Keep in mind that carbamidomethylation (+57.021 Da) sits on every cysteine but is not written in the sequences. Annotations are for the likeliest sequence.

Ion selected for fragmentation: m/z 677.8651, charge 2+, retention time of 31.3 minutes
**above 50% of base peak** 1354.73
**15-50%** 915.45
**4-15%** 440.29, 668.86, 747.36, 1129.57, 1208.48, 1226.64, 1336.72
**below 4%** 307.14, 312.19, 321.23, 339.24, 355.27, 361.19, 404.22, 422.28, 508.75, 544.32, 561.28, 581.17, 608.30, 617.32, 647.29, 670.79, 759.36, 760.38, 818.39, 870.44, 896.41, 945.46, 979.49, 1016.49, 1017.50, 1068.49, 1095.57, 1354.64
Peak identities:
561.28 y5
747.36 y6 +W
818.39 y7 +A
915.45 y8 +P
1016.49 y9 +T
508.75 y9++
1129.57 y10 +L
1226.64 y11 +P
339.24 b3 +KPL
440.29 b4 +T
321.23 b3-H2O
422.28 b4-H2O
668.86 parent-H2O++
1354.73 parent
312.19 PLT internal
Proposed peptide: KPLTPAWASPMR
Chance of being right: 0.99
Mods: none | Formula: C62H99N17O15S | Calculated monoisotopic mass: 1353.7227 Da | Error: -5.2 ppm | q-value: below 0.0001 | Protein: Histidinol-phosphate aminotransferase 2 (hisC2, Q9A5B6) | Residues: 12-23

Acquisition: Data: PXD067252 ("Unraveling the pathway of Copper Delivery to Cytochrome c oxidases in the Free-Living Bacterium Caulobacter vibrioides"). Sample origin: Caulobacter vibrioides NA1000. Sample conditions: strain: NA1000; material: whole cells. The digesting enzyme was trypsin. What were the spectra measured on? timsTOF Pro.